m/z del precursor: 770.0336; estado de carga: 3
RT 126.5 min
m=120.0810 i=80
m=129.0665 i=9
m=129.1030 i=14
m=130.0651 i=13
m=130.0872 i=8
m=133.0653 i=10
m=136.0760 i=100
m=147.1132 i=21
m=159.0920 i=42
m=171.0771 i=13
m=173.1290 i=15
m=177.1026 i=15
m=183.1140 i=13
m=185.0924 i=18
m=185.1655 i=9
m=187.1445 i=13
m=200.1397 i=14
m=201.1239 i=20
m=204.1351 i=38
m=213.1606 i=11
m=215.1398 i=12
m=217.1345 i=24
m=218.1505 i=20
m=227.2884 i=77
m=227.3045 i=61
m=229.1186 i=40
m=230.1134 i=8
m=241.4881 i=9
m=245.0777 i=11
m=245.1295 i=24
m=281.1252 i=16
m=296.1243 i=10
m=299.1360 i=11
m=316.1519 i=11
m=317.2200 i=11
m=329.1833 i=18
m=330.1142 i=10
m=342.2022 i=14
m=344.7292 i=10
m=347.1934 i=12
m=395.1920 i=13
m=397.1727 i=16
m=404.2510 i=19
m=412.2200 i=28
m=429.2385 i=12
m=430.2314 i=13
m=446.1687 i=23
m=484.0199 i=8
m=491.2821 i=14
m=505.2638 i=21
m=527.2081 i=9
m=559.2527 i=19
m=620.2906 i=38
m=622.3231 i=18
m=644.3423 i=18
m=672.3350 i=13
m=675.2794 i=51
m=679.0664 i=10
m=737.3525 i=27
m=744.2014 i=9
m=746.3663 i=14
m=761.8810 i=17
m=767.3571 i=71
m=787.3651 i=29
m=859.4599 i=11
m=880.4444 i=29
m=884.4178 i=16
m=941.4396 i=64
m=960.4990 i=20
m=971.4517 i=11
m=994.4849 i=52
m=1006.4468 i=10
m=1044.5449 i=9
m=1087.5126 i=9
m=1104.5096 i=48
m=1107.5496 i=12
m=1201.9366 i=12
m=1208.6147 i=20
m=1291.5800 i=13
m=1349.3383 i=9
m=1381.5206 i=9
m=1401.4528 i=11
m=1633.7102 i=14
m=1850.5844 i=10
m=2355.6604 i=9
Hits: {"IDISGWDPSETLNLFDSAEAK": 0.99}
Formula: C102H154N24O37; Share of listed intensity explained: 37%; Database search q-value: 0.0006; Neutral mass: 2307.079 Da; Stretches of unproven order: I1-D2, G5-W6, T11-L12, S17-A18
Peak identities:
120.0810	F immonium
129.1030	y1-H2O+
130.0872	y1-NH3+
147.1132	y1+
159.0920	W immonium
200.1397	y2-H2O+
201.1239	a2+
218.1505	y2+
229.1186	b2+
316.1519	internal DIS
329.1833	y3-H2O+
342.2022	b3+
347.1934	y3+
429.2385	b4+
446.1687	internal SGWD
505.2638	y5+
620.2906	y6+
644.3423	a6+
672.3350	b6+
767.3571	y7+
787.3651	b7+
880.4444	y8+
884.4178	b8+
971.4517	b9+
994.4849	y9+
1208.6147	y11+

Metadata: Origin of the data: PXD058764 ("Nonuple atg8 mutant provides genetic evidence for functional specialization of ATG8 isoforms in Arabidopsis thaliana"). The sample under study is from Arabidopsis thaliana. Sample details: strain: Col-0; material: seedlings, 7-day-old; extract: streptavidin pull-down of biotinylated proteins, on-bead trypsin digest. Digestion protease: trypsin. Fragmentation: HCD; instrument: Orbitrap Exploris 480.